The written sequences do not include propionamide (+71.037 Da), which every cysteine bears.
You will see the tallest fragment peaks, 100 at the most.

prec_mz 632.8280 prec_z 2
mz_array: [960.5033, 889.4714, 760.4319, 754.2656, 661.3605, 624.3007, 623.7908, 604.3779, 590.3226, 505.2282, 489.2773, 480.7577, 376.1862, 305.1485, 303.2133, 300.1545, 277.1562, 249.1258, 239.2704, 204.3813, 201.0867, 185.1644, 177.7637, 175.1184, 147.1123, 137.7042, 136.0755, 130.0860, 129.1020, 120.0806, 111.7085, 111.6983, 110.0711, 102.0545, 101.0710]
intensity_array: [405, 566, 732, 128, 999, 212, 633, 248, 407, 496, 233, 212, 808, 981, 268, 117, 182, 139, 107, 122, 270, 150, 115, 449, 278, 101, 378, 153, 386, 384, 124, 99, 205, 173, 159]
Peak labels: {"y6": 661.3605, "b2": 305.1485, "b3": 376.1862, "y7": 760.4319, "y8": 889.4714, "b4": 505.2282, "y1": 175.1184, "y5": 590.3226, "y9": 960.5033, "imm. Y": 136.0755, "internal-AE": 201.0867, "y2": 303.2133, "y4": 489.2773, "y9++": 480.7577, "a2": 277.1562, "imm. E": 102.0545, "internal-AEV": 300.1545}
Call: [Formyl]-YLAEVATGEKR
Estimated probability: 90%
Competing matches: none
PTMs: formylation on the N-terminus; Chemical formula: C55H89N15O19; Calculated monoisotopic mass: 1263.6459 Da; Precursor error: -3.5 ppm; Share of listed intensity explained: 67%; Observed mass: 1263.641 Da; Order taken from the database: Y1-L2, G8-E9

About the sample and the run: Species of origin: Bos taurus. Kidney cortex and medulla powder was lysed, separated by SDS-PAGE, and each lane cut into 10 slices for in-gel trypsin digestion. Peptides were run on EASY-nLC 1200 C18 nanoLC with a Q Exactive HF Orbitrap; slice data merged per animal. Experimental condition: strain: German Holstein; material: kidney cortex and medulla; medium: total mixed ration, 15% crude protein. The digesting enzyme was trypsin. The data come from Q Exactive HF.